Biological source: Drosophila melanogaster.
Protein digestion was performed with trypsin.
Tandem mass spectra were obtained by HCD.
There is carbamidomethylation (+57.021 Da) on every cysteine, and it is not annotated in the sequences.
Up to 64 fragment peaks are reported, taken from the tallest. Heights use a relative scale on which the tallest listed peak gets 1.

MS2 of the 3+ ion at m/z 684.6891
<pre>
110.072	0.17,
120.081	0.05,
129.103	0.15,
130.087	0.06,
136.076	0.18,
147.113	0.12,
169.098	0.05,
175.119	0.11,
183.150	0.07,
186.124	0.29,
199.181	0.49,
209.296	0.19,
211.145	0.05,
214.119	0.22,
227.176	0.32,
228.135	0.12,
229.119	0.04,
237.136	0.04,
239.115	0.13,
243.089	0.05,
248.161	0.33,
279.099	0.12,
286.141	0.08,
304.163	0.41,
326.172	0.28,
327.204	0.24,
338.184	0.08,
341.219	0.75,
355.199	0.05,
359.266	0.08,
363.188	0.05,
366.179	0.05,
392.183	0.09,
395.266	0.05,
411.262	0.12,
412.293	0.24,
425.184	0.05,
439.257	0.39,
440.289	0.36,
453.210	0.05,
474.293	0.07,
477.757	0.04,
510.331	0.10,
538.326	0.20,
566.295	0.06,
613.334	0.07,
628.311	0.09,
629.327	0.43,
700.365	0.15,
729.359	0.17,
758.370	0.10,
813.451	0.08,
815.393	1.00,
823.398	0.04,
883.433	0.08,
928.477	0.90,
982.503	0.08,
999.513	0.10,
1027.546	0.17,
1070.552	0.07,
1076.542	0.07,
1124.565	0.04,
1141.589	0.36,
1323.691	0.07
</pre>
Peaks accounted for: y_1+ +K = 147.113; y_2+ +T = 248.161; y_3+ +D = 363.188; y_5+ +HI = 613.334; y_6+ +S = 700.365; y_7+ +L = 813.451; y_8+ +D = 928.477; y_9+ +A = 999.513; y_10+ +A = 1070.552; y_13+ +PGV = 1323.691; b_2+ +YD = 279.099; b_3+ +I = 392.183; b_5+ +VH = 628.311; b_6+ +T = 729.359; b_8+ +PG = 883.433; b_9+ +V = 982.503; y_1-H2O+ = 129.103; y_1-NH3+ = 130.087; int GVA = 228.135; int VHT = 338.184; int TPGV = 355.199; int HID = 366.179; int DLSH = 453.210; imm. H = 110.072; imm. Y = 136.076
Candidates:
1) YDIVHTPGVAADLSHIDTK (prob. 99%)
Elemental formula: C91H142N24O30
Monoisotopic mass: 2051.0324 Da
Cleavages seen: 14 of 18
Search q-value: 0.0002
Protein: Malate dehydrogenase, mitochondrial (Mdh2, Q9VEB1)
Protein positions: 56-74
Taxon: Drosophila melanogaster
Observed mass: 2051.045 Da
Order taken from the database: Y1-D2, V4-H5, P7-G8, H15-I16